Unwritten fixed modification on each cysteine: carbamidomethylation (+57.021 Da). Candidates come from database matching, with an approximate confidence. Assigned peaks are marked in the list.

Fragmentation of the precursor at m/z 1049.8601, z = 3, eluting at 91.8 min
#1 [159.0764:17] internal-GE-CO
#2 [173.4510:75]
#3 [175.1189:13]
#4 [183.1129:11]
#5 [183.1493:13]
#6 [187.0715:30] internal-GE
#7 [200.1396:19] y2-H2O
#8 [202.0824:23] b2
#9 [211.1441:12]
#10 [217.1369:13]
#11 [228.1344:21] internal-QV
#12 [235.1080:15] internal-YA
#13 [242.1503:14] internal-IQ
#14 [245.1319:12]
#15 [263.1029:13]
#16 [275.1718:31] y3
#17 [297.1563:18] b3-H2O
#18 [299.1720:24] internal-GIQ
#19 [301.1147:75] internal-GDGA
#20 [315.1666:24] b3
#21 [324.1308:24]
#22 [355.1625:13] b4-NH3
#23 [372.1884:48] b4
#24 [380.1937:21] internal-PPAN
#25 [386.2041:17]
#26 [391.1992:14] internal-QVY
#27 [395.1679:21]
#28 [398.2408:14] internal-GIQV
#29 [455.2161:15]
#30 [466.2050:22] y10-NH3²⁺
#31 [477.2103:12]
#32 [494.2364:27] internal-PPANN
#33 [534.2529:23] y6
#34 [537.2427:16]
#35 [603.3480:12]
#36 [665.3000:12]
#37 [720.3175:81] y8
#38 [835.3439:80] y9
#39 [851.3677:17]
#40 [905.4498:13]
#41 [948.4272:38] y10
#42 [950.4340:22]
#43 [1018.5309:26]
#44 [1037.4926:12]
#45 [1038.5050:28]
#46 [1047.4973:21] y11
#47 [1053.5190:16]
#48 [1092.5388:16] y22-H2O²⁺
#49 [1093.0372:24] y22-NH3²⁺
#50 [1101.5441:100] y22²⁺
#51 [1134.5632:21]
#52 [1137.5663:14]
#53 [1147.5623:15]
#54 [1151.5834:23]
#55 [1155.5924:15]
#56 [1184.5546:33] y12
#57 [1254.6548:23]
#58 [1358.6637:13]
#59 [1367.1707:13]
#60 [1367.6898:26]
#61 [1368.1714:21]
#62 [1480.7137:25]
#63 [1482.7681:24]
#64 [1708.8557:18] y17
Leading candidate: NSIGIQVYAPPANNPNTVIHVIN[Deamidated]GESGDGAK (confidence 90%)
Modifications: deamidation on N23; Molecular formula: C136H215N39O47; Calculated mass: 3146.5633 Da; Mass error: -1.5 ppm; Bond coverage: 12 of 30; Protein: Autotransporter domain-containing protein (HMPREF0397_1624, D5REI9); Protein's organism: Fusobacterium nucleatum; Precursor neutral mass: 3146.558 Da

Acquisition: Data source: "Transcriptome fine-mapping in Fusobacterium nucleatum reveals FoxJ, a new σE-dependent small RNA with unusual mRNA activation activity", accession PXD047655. The biological source of the sample is Fusobacterium nucleatum subsp. nucleatum ATCC 23726. Experimental condition: strain: ATCC 23726; material: cells; genome: NZ_CP028109.1. Peptides were generated by digestion with trypsin. How were the spectra acquired? On Orbitrap Fusion, using HCD.